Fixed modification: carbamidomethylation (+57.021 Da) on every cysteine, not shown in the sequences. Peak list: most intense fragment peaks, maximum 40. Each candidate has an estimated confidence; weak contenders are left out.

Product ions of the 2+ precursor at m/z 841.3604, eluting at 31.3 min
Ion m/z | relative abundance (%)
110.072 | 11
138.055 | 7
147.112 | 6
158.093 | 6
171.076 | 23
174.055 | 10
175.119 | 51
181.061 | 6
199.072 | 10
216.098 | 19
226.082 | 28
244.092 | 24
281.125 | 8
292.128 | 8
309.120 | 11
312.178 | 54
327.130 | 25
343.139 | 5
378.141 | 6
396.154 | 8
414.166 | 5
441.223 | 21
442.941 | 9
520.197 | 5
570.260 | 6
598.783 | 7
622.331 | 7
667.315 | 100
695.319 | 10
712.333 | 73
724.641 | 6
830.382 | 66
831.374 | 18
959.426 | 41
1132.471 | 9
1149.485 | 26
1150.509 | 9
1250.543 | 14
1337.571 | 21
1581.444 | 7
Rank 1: ENTSTW[Trp->Kynurenin]EYPEEHR
Match confidence: probable, 90%
Molecular formula: C71H100N20O28
Theoretical neutral mass: 1680.7016 Da
Explained intensity: 70%
Bond coverage: 11 of 12
Protein: (R)-2-hydroxyglutaryl-CoA dehydratase subunit alpha (HMPREF9195_01436, A0AA87TGD5)
Protein positions: 261-273
Precursor neutral mass: 1680.706 Da
Stretches of unproven order: E1-N2
Peak labels:
m/z 110.072: imm(H)
m/z 158.093: y1-NH3
m/z 175.119: y1
m/z 216.098: a2
m/z 226.082: b2-H2O
m/z 244.092: b2
m/z 292.128: int(TW[Trp->Kynurenin])
m/z 312.178: y2
m/z 327.130: b3-H2O
m/z 378.141: int(EEH-H2O)
m/z 396.154: int(EEH)
m/z 414.166: b4-H2O
m/z 441.223: y3
m/z 570.260: y4
m/z 667.315: y5
m/z 830.382: y6
m/z 959.426: y7
m/z 1132.471: y8-NH3
m/z 1149.485: y8
m/z 1250.543: y9
m/z 1337.571: y10

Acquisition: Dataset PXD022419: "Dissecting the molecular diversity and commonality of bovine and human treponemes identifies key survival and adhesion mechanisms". Digest: trypsin. The mass spectrometer was Q Exactive.